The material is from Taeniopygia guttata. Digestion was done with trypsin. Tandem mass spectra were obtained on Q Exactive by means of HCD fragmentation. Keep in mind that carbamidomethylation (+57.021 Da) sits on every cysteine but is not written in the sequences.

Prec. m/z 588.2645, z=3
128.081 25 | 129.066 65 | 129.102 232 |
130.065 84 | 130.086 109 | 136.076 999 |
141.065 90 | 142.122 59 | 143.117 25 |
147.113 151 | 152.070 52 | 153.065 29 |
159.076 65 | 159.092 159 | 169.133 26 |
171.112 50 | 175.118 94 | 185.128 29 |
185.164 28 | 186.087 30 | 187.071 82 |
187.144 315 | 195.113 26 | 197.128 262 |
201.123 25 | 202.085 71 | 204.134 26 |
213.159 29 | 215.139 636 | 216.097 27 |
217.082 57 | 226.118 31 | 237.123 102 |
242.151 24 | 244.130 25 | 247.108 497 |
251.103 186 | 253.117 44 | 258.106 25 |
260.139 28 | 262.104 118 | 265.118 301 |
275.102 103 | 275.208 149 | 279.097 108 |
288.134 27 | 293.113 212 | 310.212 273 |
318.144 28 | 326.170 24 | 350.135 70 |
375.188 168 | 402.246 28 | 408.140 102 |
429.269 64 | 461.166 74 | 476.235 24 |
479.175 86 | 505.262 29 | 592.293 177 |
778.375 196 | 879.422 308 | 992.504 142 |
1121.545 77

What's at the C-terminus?
Lysine (K)

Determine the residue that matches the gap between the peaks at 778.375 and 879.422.
The observed gap, 101.047, agrees with the residue mass of threonine (T), 101.048.

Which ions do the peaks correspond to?
129.102 = y1-H2O, 130.086 = y1-NH3, 136.076 = imm(Y), 147.113 = y1, 159.076 = int. AD-CO, 159.092 = imm(W), 187.071 = int. AD, 187.144 = int. IT-CO, 197.128 = int. IT-H2O, 215.139 = int. IT, 244.130 = y4-H2O^2, 251.103 = int. DY-CO, 265.118 = a2, 275.102 = b2-H2O, 275.208 = y2, 279.097 = int. DY, 288.134 = y5-NH3^2, 293.113 = b2, 350.135 = int. YAD, 408.140 = int. DYE, 461.166 = b4-H2O, 479.175 = b4, 505.262 = y4, 592.293 = y5, 778.375 = y6, 879.422 = y7, 992.504 = y8, 1121.545 = y9

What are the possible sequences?
* EYADYEITWSDDKK, 99%

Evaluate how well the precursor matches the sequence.
Taking 588.2651 as the calculated m/z, the error equals -1.0 ppm.

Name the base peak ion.
At m/z 136.076: imm(Y), corresponding to the immonium ion of tyrosine.

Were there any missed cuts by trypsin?
1 (after K13).

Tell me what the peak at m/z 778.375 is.
The ion y6 gives the peak at m/z 778.375; it corresponds to the last 6 residues (WSDDKK), charge 1+.